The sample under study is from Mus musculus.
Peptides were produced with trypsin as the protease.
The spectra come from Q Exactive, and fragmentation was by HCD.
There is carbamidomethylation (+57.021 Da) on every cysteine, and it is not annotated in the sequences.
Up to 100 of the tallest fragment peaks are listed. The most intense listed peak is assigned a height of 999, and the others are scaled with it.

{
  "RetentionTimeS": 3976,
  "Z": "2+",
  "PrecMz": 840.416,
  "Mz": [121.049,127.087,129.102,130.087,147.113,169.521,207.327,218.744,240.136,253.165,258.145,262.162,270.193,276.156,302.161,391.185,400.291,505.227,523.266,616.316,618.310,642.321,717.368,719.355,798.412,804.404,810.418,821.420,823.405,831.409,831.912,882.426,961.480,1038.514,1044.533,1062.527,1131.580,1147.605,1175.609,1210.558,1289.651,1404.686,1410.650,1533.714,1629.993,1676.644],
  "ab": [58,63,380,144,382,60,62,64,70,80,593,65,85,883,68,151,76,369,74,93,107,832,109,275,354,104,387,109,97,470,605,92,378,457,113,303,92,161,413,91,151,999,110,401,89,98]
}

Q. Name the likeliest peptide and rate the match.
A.
  LRAEGDGVYTLNDEK (near certain)

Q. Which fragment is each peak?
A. y1-H2O at 129.102 | y1-NH3 at 130.087 | y1 at 147.113 | b2-NH3 at 253.165 | y2-H2O at 258.145 | b2 at 270.193 | y2 at 276.156 | y3 at 391.185 | y4 at 505.227 | y5 at 618.310 | b6 at 642.321 | y6 at 719.355 | b8 at 798.412 | prec-H2O++ at 831.409 | prec-NH3++ at 831.912 | y7 at 882.426 | b9 at 961.480 | y9 at 1038.514 | b10 at 1062.527 | b11 at 1175.609 | y11 at 1210.558 | b12 at 1289.651 | b13 at 1404.686 | y13 at 1410.650 | b14 at 1533.714

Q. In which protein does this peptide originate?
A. Haptoglobin (Hp, Q61646), residues 58 to 72.